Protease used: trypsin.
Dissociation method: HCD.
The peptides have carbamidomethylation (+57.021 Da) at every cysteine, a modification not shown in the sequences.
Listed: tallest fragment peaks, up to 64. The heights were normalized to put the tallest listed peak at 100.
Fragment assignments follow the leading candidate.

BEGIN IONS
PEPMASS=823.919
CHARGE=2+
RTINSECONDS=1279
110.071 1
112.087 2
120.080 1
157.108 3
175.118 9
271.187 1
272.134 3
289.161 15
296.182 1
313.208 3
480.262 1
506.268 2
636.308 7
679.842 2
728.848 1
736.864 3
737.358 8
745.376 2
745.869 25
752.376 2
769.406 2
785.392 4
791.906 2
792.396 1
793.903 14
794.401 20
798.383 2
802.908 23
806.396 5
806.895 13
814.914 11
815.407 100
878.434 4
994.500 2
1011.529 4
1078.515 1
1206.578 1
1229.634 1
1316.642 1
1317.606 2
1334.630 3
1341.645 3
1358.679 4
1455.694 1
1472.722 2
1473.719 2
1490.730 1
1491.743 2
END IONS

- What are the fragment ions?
  y1+ = 175.12; y2+ = 289.16; y5+ = 636.31; y7+ = 878.43; y9+ = 1078.52; y10+ = 1206.58; y11+ = 1334.63; y12+ = 1490.73; y12++ = 745.87; b2+ = 313.21; b6+ = 769.41; b8+ = 1011.53; b8++ = 506.27; b10+ = 1229.63; b11+ = 1358.68; b11++ = 679.84; b12+ = 1472.72; b12++ = 736.86; y1-H2O+ = 157.11; y2-NH3+ = 272.13; y11-NH3+ = 1317.61; y12-NH3++ = 737.36; b2-NH3+ = 296.18; b6-NH3+ = 752.38; b8-NH3+ = 994.50; b11-NH3+ = 1341.65; b12-NH3+ = 1455.69; precursor-H2O++ = 814.91; precursor-NH3++ = 815.41; immonium R-NH3 = 112.09; immonium F = 120.08; b12+ M+1 = 1473.72; y12+ M+1 = 1491.74

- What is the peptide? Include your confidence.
  RRQQAELEAFENR 99%